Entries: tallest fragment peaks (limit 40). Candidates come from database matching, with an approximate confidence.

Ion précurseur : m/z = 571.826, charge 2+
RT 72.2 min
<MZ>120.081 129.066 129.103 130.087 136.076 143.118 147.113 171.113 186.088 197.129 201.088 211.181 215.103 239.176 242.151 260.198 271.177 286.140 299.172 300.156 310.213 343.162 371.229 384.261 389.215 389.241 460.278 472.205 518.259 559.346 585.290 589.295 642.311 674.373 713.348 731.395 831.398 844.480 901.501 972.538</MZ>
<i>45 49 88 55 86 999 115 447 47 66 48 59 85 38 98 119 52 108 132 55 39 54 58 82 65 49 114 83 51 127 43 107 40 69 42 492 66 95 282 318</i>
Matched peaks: 129.066 int AG, 129.103 y1-H2O, 130.087 y1-NH3, 143.118 a2, 147.113 y1, 171.113 b2, 201.088 int AE, 215.103 int DV, 242.151 b3, 260.198 y2, 271.177 a4, 286.140 int LGD, 299.172 b4, 300.156 int VAE, 343.162 int GLGD, 371.229 y3-H2O, 389.241 y3, 460.278 y4, 559.346 y5, 674.373 y6, 731.395 y7, 844.480 y8, 901.501 y9, 972.538 y10
Best candidate: GIAGLGDVAEIK, probability 0.99
PTMs: none
Explained intensity: 81%
Backbone bonds with an ion: 10 of 11

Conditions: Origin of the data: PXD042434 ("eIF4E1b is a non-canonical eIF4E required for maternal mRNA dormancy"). Sample: Danio rerio. The protease here was trypsin. Tandem mass spectra were obtained by HCD.